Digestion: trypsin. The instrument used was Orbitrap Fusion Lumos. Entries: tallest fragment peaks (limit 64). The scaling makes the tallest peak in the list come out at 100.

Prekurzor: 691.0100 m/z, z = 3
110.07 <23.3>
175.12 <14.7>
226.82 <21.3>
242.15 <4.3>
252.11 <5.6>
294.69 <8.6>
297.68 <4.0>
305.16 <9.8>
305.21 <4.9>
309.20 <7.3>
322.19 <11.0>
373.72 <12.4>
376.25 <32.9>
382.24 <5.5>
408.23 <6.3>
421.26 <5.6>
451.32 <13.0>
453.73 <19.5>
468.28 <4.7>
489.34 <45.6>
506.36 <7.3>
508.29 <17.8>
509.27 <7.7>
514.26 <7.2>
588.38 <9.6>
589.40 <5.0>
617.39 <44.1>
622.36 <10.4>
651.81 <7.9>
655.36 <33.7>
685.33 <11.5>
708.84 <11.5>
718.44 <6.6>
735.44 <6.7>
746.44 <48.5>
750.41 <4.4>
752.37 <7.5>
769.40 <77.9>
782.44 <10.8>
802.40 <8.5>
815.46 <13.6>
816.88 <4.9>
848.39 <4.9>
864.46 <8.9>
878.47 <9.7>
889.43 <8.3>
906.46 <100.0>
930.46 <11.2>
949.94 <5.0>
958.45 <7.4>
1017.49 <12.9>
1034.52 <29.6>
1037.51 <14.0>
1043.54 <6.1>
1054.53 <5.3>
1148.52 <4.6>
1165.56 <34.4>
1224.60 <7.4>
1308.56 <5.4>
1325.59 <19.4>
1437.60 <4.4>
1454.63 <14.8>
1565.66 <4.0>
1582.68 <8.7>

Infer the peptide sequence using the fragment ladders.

The precursor, m/z 691.0100 with charge state 3+, has neutral mass 2070.008 Da.

y ladder, starting at 19.018 for water plus a proton, read from the C-terminus:
y1 175.12: +156.10 = R
y2 322.19: +147.07 = F
y3 421.26: +99.07 = V
y4 508.29: +87.03 = S
y5 655.36: +147.07 = F
y6 769.40: +114.04 = N
y8 1034.52: +265.12 = a gap that may be H + Q (this step gives no order)
y10 1325.59: +291.07 = a gap that may be C(+57.02) + M (this step gives no order)
y11 1454.63: +129.04 = E
y12 1582.68: +128.05 = Q
Mass difference, last y ion to MH+: 488.34 = a gap that may be A + L/I, after taking off the terminal +304.21 (this step gives no order)

b-ion series, N-terminus onward, starting at 1.007 (a proton):
b1 376.25: +375.24 = A with the terminal +304.21
b2 489.34: +113.09 = L/I
b3 617.39: +128.05 = Q
b4 746.44: +129.05 = E
b5 906.46: +160.02 = C(+57.02)
b6 1037.51: +131.05 = M
b7 1165.56: +128.05 = Q

Given the precursor mass, the b ion at 1165.56 and the y ion at 769.40 break bonds that are 137.06 apart: H

Peptide matched to the spectrum: (+304.21)-ALQEC(+57.02)MQHNFSVFR, computed mass 2070.010 Da. Telling L from I takes more than these masses.

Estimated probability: 99%
Matched peaks: 110.07 imm H, 175.12 y1, 242.15 internal LQ, 252.11 internal HN, 305.16 y2-NH3, 305.21 whole tag, 322.19 y2, 376.25 b1, 421.26 y3, 453.73 y7^2, 489.34 b2, 508.29 y4, 589.40 a3, 617.39 b3, 651.81 b8^2, 655.36 y5, 685.33 prec-NH3^3, 708.84 b9^2, 718.44 a4, 746.44 b4, 752.37 y6-NH3, 769.40 y6, 816.88 b11-H2O^2, 848.39 y13^2, 878.47 a5, 889.43 b5-NH3, 906.46 b5, 1017.49 y8-NH3, 1034.52 y8, 1037.51 b6, 1165.56 b7, 1308.56 y10-NH3, 1325.59 y10, 1437.60 y11-NH3, 1454.63 y11, 1565.66 y12-NH3, 1582.68 y12
Probable second peptide in the scan: (+304.21)-M(+15.99)GLQNYLQAQIREEG (3+, m/z 690.69): 509.27 b2, 622.36 b3, 750.41 b4, 802.40 y7, 864.46 b5, 930.46 y8, 1043.54 y9